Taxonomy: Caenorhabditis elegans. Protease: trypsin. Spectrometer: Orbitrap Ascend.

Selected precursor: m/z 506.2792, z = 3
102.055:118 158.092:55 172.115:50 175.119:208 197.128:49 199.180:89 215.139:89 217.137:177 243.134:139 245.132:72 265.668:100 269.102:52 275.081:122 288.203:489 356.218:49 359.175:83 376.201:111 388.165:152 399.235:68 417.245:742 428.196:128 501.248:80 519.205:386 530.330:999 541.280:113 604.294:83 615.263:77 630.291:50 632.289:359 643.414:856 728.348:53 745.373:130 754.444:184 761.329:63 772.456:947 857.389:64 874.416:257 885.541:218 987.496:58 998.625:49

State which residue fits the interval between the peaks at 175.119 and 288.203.
The step is 113.084; leucine or isoleucine (L/I) has residue mass 113.084 and matches it.

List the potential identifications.
MINC(+57.02)LLELLELR
Assignment confidence: high

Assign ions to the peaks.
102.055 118 imm(E)
158.092 55 y1-NH3
172.115 50 none
175.119 208 y1
197.128 49 none
199.180 89 none
215.139 89 internal LE-CO
217.137 177 a2
243.134 139 internal LE
245.132 72 b2
265.668 100 y4(2+)
269.102 52 none
275.081 122 internal NC(+57.02)
288.203 489 y2
356.218 49 internal LLE
359.175 83 b3
376.201 111 none
388.165 152 internal INC(+57.02)
399.235 68 y3-H2O
417.245 742 y3
428.196 128 none
501.248 80 internal INC(+57.02)L
519.205 386 b4
530.330 999 y4
541.280 113 none
604.294 83 a5
615.263 77 b5-NH3
630.291 50 none
632.289 359 b5
643.414 856 y5
728.348 53 b6-NH3
745.373 130 b6
754.444 184 y6-H2O
761.329 63 none
772.456 947 y6
857.389 64 b7-NH3
874.416 257 b7
885.541 218 y7
987.496 58 b8
998.625 49 y8